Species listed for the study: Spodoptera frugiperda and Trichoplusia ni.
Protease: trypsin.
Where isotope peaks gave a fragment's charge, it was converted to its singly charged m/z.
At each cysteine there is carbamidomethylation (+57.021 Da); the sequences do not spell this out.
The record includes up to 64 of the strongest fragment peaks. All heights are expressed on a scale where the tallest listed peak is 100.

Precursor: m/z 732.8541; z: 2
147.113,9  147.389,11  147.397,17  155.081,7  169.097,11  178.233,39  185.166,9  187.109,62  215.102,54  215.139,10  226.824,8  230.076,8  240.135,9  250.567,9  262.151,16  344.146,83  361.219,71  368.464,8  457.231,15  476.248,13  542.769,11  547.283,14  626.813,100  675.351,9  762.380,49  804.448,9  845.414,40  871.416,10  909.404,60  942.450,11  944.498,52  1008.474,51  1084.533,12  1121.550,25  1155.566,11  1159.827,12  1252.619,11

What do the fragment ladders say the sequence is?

The neutral mass is 1463.694 Da for the 2+ precursor at m/z 732.8541.

Starting from water plus a proton (19.018), the y series reads from the C-terminus:
y2 262.151: +243.133 = a gap that may be D + K, or R + S (this step gives no order)
y3 361.219: +99.068 = V
y4 476.248: +115.029 = tentatively D
y5 547.283: +71.035 = A
y6 675.351: +128.068 = Q
y7 762.380: +87.029 = S
y8 909.404: +147.024 = M(+15.99)
y9 1008.474: +99.070 = V
y10 1121.550: +113.076 = L/I
From the last y ion to the whole peptide (MH+): 343.15 = an unread stretch

The b ladder begins at 1.007 (a proton) and is read from the N-terminus:
b2 215.102: +214.095 = a gap that may be D + V (this step gives no order)
b3 344.146: +129.044 = E
b4 457.231: +113.085 = L/I

What the steps support is (214.095 Da)ELVM(ox)SQA(115.029 Da)V(243.133 Da); they leave the rest open. L is written for L/I.

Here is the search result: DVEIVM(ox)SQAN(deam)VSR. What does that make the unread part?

The gap of 214.095 is DV, calculated 214.095.
The gap of 115.029 is N(deam), calculated 115.027.
The gap of 243.133 is SR, calculated 243.133.
Total: 1463.693 Da calculated, 1463.694 Da from the precursor.

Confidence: 99%
Marked peaks:
m/z 187.109: a2
m/z 215.102: b2
m/z 262.151: y2
m/z 344.146: b3
m/z 361.219: y3
m/z 457.231: b4
m/z 476.248: y4
m/z 547.283: y5
m/z 675.351: y6
m/z 762.380: y7
m/z 845.414: y8-64
m/z 909.404: y8
m/z 1008.474: y9
m/z 1121.550: y10